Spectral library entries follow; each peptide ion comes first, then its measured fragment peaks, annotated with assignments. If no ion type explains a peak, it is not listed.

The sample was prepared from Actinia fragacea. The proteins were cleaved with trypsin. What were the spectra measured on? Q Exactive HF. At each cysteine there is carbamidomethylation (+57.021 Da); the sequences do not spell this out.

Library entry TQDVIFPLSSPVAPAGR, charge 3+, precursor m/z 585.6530
120.081:564 Imm-F
169.133:255 int(PV-CO)
175.119:181 y1
183.149:441 int(PL-CO)
185.092:86 int(SP)
187.108:83 int(DV-CO)
197.128:208 int(PV)
211.144:266 int(PL)
215.102:149 int(DV)
230.113:225 b2
277.155:133 y6-NH3++
280.165:261 int(PLS-H2O)
298.176:91 int(PLS)
328.185:100 int(DVI)
334.197:266 y7++
345.140:242 b3
400.228:273 y4
444.206:200 b4
471.266:458 y5
557.287:150 b5
570.333:264 y6
667.388:1000 y7
686.351:166 b6-H2O
704.357:236 b6
754.416:180 y8
841.448:423 y9
Estimated confidence: confident

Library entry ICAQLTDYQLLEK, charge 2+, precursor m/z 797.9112
101.071:148 Imm-Q
129.102:329 y1-H2O
130.086:90 y1-NH3
133.043:144 Imm-C(cam)
136.075:537 Imm-Y
147.112:162 y1
200.102:174 int(AQ)
204.080:155 int(CA-CO)
232.074:252 int(CA)
242.149:112 int(QL)
246.126:288 a2
258.144:220 y2-H2O
274.121:1000 b2
276.154:129 y2
345.157:282 b3
360.132:407 int(CAQ)
389.238:216 y3
407.156:82 int(DYQ)
445.219:93 a4
473.215:307 b4
502.321:272 y4
630.379:140 y5
793.440:258 y6
908.474:216 y7
1009.517:898 y8
1122.603:494 y9
1233.632:202 y10-NH3
1250.660:186 y10
1251.664:211 y10 13C
1321.698:672 y11
Estimated confidence: confident

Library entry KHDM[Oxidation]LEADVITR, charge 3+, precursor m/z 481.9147
102.055:521 Imm-E
110.071:301 Imm-H
175.118:359 y1
187.070:91 int(AD)
187.143:271 int(IT-CO)
215.138:212 int(IT)
243.134:95 int(LE)
259.140:152 y2-NH3
276.165:316 y2
381.187:109 b3
385.677:114 b6++
389.249:840 y3
478.707:164 b8++
488.317:691 y4
603.343:737 y5
641.301:193 b5
674.380:1000 y6
770.347:125 b6
785.414:99 y7-H2O
803.422:202 y7
956.405:200 b8
Estimated confidence: confident